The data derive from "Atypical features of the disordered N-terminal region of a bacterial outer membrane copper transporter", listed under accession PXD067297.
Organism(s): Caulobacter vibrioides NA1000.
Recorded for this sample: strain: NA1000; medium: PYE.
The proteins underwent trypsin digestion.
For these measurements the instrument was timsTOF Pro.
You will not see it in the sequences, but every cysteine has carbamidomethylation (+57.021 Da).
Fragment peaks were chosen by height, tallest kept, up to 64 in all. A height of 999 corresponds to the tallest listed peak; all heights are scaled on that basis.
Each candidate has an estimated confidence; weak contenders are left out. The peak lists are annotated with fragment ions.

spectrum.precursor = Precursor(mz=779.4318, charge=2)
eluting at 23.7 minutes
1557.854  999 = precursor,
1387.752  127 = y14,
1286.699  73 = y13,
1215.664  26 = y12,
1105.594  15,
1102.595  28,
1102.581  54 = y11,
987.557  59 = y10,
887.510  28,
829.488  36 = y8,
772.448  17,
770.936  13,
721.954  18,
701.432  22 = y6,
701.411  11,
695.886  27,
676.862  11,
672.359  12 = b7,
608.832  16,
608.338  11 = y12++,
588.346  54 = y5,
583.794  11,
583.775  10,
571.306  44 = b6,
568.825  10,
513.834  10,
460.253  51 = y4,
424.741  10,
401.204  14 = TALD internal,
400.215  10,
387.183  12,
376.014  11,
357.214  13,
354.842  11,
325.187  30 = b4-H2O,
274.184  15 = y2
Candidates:
1. AVTALDTGGAIKGEVR (99%)
Modified residues: none; Elemental formula: C66H116N20O23; Mass error: -2.0 ppm; Explained intensity: 85%; Bond coverage: 11 of 15; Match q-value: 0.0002; Stretches of unproven order: A1-V2, G9-A10, G13-E14, V15-R16